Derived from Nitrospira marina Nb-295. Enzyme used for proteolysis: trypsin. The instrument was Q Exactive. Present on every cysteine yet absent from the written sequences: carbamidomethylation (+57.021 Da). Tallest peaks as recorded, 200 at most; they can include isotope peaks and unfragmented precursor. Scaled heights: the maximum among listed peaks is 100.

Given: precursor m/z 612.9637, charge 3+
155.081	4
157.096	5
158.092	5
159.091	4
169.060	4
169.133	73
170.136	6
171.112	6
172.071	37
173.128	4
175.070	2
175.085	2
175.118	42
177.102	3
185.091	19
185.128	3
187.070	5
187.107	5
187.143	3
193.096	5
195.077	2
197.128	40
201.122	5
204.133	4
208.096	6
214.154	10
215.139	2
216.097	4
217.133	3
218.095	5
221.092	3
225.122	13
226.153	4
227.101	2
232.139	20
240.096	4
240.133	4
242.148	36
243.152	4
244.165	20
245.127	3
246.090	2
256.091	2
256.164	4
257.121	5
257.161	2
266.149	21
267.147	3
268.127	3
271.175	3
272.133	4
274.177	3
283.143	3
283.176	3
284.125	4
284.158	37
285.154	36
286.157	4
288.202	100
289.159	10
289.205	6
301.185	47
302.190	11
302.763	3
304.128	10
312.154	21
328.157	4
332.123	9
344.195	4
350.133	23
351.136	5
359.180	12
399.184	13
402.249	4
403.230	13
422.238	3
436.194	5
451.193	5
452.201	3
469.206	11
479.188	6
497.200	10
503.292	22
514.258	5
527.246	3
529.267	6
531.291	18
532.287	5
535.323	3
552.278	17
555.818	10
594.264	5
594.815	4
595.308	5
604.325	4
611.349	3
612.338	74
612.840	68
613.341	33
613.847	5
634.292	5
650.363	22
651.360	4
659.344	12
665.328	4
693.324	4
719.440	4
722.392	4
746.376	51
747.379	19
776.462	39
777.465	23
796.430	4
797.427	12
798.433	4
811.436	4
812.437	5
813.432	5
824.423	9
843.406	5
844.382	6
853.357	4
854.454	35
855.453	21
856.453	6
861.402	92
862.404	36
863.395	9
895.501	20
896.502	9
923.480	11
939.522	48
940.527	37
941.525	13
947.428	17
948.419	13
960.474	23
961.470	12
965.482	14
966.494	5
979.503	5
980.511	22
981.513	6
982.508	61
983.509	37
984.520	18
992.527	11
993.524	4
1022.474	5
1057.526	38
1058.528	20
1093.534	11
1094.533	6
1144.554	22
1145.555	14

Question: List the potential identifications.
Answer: EGYFPVAPTDTQQDIR (confidence 0.99)

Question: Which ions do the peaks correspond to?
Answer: 158.092 y1-NH3+, 169.060 b2-H2O+, 175.118 y1+, 187.070 b2+, 266.149 y4++, 271.175 y2-NH3+, 288.202 y2+, 289.205 y2+ 13C, 332.123 b3-H2O+, 344.195 FPV internal, 350.133 b3+, 351.136 b3+ 13C, 403.230 y3+, 469.206 a4+, 479.188 b4-H2O+, 497.200 b4+, 514.258 y4-NH3+, 531.291 y4+, 659.344 y5+, 665.328 a6+, 693.324 b6+, 843.406 b8-H2O+, 1144.554 y10+, 1145.555 y10+ 13C

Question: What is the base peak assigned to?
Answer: Peak at m/z 288.202, assigned y2+: the last 2 residues (IR), charge 1+.

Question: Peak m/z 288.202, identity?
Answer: The ion observed at m/z 288.202 is y2+. It represents the last 2 residues (IR), charge 1+.